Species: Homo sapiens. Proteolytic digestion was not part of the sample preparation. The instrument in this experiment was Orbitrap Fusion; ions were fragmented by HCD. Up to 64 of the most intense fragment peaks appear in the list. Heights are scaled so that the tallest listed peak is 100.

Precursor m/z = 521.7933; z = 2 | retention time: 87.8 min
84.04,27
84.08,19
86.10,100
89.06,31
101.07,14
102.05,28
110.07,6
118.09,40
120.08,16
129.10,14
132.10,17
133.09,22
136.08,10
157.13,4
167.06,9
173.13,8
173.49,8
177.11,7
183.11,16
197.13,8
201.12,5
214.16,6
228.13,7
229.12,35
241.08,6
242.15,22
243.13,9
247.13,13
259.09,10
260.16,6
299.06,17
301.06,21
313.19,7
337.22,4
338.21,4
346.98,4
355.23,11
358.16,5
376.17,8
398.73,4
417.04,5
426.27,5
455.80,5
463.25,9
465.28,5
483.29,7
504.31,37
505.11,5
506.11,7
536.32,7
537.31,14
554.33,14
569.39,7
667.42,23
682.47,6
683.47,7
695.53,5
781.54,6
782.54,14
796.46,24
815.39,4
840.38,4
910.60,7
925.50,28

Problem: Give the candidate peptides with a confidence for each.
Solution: QLIQALEEV
Chance of being right: 99%

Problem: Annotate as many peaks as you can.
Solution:
mz,ion
118.09,y_1
247.13,y_2
376.17,y_3
242.15,b_2
355.23,b_3
483.29,b_4
554.33,b_5
667.42,b_6
796.46,b_7
925.50,b_8
229.12,y_2-H2O
358.16,y_3-H2O
337.22,b_3-H2O
338.21,b_3-NH3
465.28,b_4-H2O
536.32,b_5-H2O
537.31,b_5-NH3
101.07,a_1
214.16,a_2
241.08,int EE-H2O
243.13,int LE
259.09,int EE
313.19,int IQA
426.27,int LIQA
84.04,imm E-H2O
86.10,imm L/I
102.05,imm E

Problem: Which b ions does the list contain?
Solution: b2, b3, b4, b5, b6, b7 and b8.

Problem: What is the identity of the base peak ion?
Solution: The annotation at m/z 86.10 is imm L/I, which stands for the immonium ion of leucine or isoleucine.

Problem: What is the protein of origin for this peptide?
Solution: WASH complex subunit 5 (WASHC5, Q12768), residues 500 to 508.